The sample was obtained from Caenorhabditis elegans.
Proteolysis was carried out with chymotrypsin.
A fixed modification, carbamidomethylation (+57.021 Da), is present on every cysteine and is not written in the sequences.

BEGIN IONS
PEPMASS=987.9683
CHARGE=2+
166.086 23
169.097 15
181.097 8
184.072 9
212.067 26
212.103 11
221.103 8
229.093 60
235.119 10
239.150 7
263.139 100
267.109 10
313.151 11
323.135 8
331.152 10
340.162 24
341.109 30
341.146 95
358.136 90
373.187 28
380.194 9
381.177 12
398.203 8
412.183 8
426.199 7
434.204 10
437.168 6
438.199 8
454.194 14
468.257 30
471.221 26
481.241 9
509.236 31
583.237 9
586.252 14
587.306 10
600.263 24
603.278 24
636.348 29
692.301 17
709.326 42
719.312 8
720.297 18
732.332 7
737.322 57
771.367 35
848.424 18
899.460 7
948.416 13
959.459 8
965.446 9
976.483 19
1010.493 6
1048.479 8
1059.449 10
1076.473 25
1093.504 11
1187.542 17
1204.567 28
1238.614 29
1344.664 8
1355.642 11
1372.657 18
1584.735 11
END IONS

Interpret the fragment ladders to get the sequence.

The precursor sits at m/z 987.9683 with charge 2+, so the neutral mass is 1973.922 Da.

y ladder as read from the C-terminus, with water plus a proton (19.018) as the base:
y1 166.086: +147.068 = F
y2 263.139: +97.053 = P
y ion 603.278: +340.139 = an open gap
y ion 771.367: +168.089 = a gap that could be A + P
y ion 899.460: +128.093 = K
y ion 1238.614: +339.154 = an open gap
From the final y ion to the full peptide (MH+): 736.32 = an open gap

The b series is read from the N-terminus and starts from a proton (1.007):
b2 229.093: +228.086 = a gap that could be M + P, or N + N
b3 358.136: +129.043 = E
b4 471.221: +113.085 = L/I
b5 600.263: +129.042 = E
b6 737.322: +137.059 = H
b8 948.416: +211.094 = a gap that could be N + P
b9 1076.473: +128.057 = Q
b10 1204.567: +128.094 = K
b12 1372.657: +168.090 = a gap that could be A + P
b14 1584.735: +212.078 = a gap that could be D + P
(MH+ - H2O) less the final b ion: 372.18 = an open gap

From b 1584.735, y 263.139 and the neutral mass: 128.06 = Q

Combined: (228.086 Da)ELEH(211.094 Da)QK(168.090 Da)(212.078 Da)QPF. These steps give only the mass of each gap. Mass does not tell L from I, so L stands for either.

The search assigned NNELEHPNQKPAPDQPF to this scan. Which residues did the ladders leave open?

NN accounts for the 228.086 gap (calc. 228.086).
PN accounts for the 211.094 gap (calc. 211.096).
PA accounts for the 168.090 gap (calc. 168.090).
PD accounts for the 212.078 gap (calc. 212.080).
The peptide's calculated mass is 1973.923 Da.

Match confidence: confident, 99%
Ion assignments:
y2	263.139
internal PDQ	341.146
b3	358.136
b2	229.093
b6	737.322
a6	709.326
y7	771.367
internal ELEH	509.236
internal PNQK	468.257
b3-NH3	341.109
y11	1238.614
internal PNQKPA	636.348
y3-H2O	373.187
b10	1204.567
b4	471.221
b2-NH3	212.067
b9	1076.473
b5	600.263
internal PNQ	340.162
y5	603.278
y1	166.086
b6-NH3	720.297
b12	1372.657
b10-NH3	1187.542
internal PA	169.097
y5-NH3	586.252
b4-NH3	454.194
b8	948.416
internal PAPD	381.177
internal PN	212.103
b14	1584.735
b12-NH3	1355.642
internal EH	267.109
internal HP	235.119
b9-NH3	1059.449
b5-NH3	583.237
internal LEH	380.194
internal APDQ	412.183
a12	1344.664
b6-H2O	719.312
a9	1048.479
internal PDQP	438.199
y8	899.460
y9-NH3	1010.493